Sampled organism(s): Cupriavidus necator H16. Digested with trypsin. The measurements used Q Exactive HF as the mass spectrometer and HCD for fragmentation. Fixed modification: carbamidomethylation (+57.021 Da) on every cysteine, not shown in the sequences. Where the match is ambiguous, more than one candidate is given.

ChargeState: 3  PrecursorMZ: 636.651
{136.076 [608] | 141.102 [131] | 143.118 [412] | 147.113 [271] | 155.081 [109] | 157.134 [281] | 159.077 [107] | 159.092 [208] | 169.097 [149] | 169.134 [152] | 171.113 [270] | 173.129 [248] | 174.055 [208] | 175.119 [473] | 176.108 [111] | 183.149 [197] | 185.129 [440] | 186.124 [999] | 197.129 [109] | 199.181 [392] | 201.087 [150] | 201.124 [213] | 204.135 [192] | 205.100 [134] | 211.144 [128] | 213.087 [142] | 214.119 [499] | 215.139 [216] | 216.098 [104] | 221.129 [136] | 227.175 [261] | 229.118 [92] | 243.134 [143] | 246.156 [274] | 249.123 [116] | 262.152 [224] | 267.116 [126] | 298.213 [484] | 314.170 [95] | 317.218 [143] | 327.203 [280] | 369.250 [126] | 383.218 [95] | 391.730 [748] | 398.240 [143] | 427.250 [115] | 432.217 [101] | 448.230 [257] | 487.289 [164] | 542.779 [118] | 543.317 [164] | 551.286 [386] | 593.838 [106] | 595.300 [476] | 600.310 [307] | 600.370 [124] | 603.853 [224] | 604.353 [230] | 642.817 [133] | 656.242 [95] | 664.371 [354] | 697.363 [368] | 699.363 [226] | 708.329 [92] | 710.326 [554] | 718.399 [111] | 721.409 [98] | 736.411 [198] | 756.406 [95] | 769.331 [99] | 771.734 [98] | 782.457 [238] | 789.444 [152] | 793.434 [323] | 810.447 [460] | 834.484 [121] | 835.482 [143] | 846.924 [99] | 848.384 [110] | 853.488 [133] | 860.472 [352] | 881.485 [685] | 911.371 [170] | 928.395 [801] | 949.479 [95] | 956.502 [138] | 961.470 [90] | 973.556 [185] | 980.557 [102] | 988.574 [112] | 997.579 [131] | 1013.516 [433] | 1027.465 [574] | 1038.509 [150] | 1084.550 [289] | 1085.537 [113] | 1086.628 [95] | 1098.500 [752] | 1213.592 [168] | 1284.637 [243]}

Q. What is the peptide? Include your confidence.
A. TNLRDPIAVW(diox)DFWSR 90%

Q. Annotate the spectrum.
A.
Imm-W: 159.092
y(1): 175.119
b(2): 216.098
y(2): 262.152
y(3): 448.230
y(4): 595.300
b(5): 600.310
b(6): 697.363
y(5): 710.326
a(7): 782.457
b(7): 810.447
y(13)^2: 846.924
a(8): 853.488
b(8): 881.485
y(6)-NH3: 911.371
y(6): 928.395
b(9): 980.557
y(7): 1027.465
y(8): 1098.500